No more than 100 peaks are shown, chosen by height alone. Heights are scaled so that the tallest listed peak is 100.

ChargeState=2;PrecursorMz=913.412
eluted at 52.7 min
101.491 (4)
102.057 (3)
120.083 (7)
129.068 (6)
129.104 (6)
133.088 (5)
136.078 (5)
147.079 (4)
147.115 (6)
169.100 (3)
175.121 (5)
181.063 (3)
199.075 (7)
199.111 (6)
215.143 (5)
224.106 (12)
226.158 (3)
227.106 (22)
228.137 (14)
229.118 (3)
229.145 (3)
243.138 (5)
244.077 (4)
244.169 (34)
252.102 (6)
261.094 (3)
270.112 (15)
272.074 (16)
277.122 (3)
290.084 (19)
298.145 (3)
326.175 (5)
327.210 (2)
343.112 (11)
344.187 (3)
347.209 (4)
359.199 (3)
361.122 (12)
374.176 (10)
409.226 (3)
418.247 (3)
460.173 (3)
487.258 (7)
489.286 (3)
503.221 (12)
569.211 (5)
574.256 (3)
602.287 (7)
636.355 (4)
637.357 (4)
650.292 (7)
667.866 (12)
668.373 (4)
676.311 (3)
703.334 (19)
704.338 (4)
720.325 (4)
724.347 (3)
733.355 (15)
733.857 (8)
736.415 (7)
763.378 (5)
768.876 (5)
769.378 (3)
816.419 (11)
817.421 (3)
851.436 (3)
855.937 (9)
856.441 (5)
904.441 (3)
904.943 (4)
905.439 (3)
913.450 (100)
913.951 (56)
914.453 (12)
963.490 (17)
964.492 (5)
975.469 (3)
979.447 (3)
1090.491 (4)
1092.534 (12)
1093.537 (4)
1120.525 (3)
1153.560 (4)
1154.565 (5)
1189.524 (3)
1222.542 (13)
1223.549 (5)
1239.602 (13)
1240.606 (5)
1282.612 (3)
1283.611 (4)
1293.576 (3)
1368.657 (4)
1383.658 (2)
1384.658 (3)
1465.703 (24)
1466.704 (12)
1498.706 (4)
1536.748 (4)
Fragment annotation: 244.169 -> y2, 1465.703 -> y12, 227.106 -> internal PE, 290.084 -> b2, 703.334 -> y6, 963.490 -> y8, 272.074 -> b2-H2O, 733.355 -> y12(2+), 1239.602 -> y10, 1466.704 -> y12 isotope, 503.221 -> internal PEFE, 1092.534 -> y9, 361.122 -> b3, 343.112 -> b3-H2O, 816.419 -> y7, 374.176 -> internal PEF, 733.857 -> y12(2+) isotope, 650.292 -> internal PEFEF, 602.287 -> y5, 487.258 -> y4, 120.083 -> F immonium, 199.111 -> internal PE-CO, 147.115 -> y1, 129.104 -> y1-H2O, 768.876 -> y13(2+), 1240.606 -> y10 isotope, 964.492 -> y8 isotope, 215.143 -> internal IT, 763.378 -> internal PEFEFI, 569.211 -> b5-H2O, 1536.748 -> y13, 1368.657 -> y11, 704.338 -> y6 isotope, 1093.537 -> y9 isotope, 769.378 -> y13(2+) isotope, 102.057 -> a1, 226.158 -> y2-H2O, 460.173 -> internal TDQD, 724.347 -> y12-H2O(2+), 817.421 -> y7 isotope, 277.122 -> internal EF, 359.199 -> y3, 298.145 -> internal APE, 169.100 -> internal AP, 676.311 -> y11-NH3(2+)
Sequence: EC(cam)APEFEFITDQDPK 99%
Molecular formula: C80H116N18O29S | Cleavages seen: 13 of 14 | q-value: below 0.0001 | Protein: Hydroxyacid dehydrogenase (CKN69_07155, A0A7Z8G4I7) | Observed mass: 1824.809 Da | Stretches of unproven order: E1-C2
Another precursor seems to contribute: INVNTEC(cam)QEVFAAATR (2+, m/z 911.95): 175.121 -> y1, 228.137 -> b2, 327.210 -> b3, 347.209 -> y3, 418.247 -> y4, 489.286 -> y5, 636.355 -> y6

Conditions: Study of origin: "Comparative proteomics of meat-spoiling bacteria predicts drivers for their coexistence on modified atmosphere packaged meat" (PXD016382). Cleavage enzyme: trypsin. Spectra were acquired by HCD fragmentation; the instrument was Q Exactive HF-X.